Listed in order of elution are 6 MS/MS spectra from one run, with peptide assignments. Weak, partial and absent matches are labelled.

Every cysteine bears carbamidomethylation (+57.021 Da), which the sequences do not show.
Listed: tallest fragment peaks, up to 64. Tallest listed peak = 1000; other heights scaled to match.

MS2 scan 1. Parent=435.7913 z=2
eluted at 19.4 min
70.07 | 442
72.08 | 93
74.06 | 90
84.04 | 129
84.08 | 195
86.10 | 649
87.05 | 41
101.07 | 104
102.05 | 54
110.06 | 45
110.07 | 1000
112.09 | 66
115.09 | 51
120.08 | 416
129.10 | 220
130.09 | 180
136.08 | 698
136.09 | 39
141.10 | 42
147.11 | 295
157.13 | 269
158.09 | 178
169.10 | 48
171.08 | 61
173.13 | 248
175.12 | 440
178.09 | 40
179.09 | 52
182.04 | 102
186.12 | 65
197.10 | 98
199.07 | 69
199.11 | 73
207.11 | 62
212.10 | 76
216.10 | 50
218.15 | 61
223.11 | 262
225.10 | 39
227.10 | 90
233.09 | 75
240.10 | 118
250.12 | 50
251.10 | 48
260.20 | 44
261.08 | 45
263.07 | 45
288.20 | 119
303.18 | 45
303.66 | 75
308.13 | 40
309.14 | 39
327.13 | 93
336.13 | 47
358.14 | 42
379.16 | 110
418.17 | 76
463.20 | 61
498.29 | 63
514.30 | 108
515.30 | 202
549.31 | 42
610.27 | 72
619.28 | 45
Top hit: KAAINILK
Estimated confidence: unlikely, 35%
Fragment assignments: 147.11 is y1 +K, 260.20 is y2 +L, 498.29 is b5, 129.10 is y1-H2O, 130.09 is y1-NH3, 84.08 is immonium K-NH3, 86.10 is immonium L/I, 87.05 is immonium N

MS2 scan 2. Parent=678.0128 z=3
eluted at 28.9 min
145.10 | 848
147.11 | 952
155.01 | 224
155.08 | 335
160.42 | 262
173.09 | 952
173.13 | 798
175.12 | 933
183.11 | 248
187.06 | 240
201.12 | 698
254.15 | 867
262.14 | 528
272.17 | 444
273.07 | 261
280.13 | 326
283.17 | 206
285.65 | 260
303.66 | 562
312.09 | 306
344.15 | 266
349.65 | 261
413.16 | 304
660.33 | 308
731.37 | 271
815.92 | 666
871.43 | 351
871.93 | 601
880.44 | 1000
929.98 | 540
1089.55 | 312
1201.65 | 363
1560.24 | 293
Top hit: unidentified

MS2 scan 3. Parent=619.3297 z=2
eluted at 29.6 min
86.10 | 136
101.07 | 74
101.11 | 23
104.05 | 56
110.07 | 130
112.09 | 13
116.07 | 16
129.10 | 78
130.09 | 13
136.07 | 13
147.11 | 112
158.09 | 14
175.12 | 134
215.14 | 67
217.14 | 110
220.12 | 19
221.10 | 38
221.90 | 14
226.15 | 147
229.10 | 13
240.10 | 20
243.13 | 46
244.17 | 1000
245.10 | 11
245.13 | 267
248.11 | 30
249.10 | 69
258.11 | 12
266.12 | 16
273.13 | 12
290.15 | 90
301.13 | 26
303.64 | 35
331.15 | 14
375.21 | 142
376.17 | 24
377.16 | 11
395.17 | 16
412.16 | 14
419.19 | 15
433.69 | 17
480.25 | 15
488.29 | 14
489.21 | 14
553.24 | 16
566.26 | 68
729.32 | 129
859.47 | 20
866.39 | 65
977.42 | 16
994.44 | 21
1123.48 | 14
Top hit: not identified
A peptide near this m/z would explain some peaks: IEQHYFEDR, charge 2, m/z 618.78; its peaks: 175.12 is y1, 243.13 is b2, 290.15 is y2, 419.19 is y3, 566.26 is y4, 729.32 is y5, 994.44 is y7, 1123.48 is y8

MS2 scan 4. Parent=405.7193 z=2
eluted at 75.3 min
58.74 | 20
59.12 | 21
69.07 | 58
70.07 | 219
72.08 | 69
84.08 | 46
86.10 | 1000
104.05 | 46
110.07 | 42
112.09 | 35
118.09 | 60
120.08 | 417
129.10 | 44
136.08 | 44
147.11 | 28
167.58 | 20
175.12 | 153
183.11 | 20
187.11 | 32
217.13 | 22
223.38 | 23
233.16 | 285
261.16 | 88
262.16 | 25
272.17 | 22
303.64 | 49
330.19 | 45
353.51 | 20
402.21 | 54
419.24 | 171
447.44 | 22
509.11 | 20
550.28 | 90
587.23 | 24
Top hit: no reliable match

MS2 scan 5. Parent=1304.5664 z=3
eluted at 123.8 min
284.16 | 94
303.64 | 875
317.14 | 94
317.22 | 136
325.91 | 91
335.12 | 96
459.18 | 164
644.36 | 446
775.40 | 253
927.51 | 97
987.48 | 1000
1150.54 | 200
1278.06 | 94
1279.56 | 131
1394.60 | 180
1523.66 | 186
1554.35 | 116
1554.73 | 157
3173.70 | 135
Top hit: unassigned

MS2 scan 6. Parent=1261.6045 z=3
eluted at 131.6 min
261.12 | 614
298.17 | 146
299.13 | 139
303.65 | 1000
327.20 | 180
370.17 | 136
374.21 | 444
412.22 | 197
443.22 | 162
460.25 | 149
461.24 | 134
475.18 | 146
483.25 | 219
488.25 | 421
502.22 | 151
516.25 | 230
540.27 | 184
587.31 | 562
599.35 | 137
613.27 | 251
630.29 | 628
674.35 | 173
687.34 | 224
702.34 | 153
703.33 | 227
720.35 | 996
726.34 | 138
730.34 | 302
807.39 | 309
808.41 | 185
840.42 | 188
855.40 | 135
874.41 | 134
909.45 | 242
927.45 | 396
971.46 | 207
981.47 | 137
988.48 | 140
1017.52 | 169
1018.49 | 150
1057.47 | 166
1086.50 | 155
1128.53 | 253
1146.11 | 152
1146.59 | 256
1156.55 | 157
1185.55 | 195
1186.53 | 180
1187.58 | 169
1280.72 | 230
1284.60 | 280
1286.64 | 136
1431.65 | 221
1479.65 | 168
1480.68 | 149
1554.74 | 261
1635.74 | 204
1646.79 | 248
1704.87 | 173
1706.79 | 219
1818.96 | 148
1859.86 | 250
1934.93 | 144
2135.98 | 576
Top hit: no peptide assigned

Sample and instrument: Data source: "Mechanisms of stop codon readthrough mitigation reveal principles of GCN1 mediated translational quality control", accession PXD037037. Organisms in this study: Caenorhabditis elegans and Homo sapiens. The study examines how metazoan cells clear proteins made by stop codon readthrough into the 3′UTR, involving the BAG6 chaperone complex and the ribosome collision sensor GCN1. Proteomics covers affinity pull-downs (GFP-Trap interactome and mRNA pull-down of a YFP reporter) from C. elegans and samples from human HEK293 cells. Digestion was done with trypsin. Fragmentation: HCD; instrument: Q Exactive HF.